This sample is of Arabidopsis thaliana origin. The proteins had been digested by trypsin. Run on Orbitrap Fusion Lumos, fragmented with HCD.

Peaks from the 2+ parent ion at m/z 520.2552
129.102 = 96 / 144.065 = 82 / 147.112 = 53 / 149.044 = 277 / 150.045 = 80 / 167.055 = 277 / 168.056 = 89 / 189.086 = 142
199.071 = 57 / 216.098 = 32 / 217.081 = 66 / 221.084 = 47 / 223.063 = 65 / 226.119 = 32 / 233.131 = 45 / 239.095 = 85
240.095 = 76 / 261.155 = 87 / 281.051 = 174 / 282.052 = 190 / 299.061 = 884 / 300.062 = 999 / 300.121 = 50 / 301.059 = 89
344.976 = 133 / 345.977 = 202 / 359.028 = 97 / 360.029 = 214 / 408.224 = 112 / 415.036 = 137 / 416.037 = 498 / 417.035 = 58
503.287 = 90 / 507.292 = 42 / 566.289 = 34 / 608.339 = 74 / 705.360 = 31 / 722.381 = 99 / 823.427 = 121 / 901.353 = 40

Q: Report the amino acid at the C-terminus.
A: K, that is, lysine.

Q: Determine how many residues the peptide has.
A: 9 residues long.

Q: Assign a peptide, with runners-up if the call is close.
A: DTTNTVFNK
Estimated probability: 99%

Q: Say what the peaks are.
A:
129.102	y1-18
147.112	y1
189.086	a2
199.071	b2-18
217.081	b2
261.155	y2
300.121	b3-18
408.224	y3
507.292	y4
608.339	y5
705.360	y6-17
722.381	y6
823.427	y7

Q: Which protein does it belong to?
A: RRM domain-containing protein (AXX17_At3g13400, A0A178VK17), residues 29 to 37; the same sequence is also encoded elsewhere (other genes: 3).

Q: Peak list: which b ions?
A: b2.